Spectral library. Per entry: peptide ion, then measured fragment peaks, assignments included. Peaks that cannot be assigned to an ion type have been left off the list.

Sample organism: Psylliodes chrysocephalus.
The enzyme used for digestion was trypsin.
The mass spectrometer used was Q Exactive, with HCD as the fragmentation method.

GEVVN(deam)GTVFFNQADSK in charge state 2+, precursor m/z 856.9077
BEGIN PEAKS
286.139  999 [b3]
1328.611  662 [y12]
187.071  490 [b2]
956.447  411 [y8]
809.378  219 [y7]
662.311  180 [y6]
1055.515  165 [y9]
714.344  160 [y13++]
258.145  142 [a3]
1427.679  126 [y13]
234.145  115 [y2]
1156.563  115 [y10]
171.149  109 [int(VV-CO)]
1213.582  100 [y11]
1310.600  91 [y12-H2O]
357.213  90 [a4]
385.208  89 [b4]
420.209  88 [y4]
159.076  77 [a2]
548.266  72 [y5]
349.172  66 [y3]
373.172  51 [int(VN(deam)GT)]
705.337  48 [y13-H2O++]
199.144  41 [int(VV)]
640.292  39 [b7-H2O]
274.102  38 [int(N(deam)GT)]
129.102  37 [y1-H2O]
1409.665  35 [y13-H2O]
256.092  31 [int(N(deam)GT-H2O)]
658.306  30 [b7]
739.358  28 [b8-H2O]
531.241  28 [y5-NH3]
655.808  26 [y12-H2O++]
645.287  25 [y6-NH3]
147.113  22 [y1]
272.124  21 [int(VN(deam)G)]
201.124  21 [int(TV)]
END PEAKS
Posterior probability: 0.99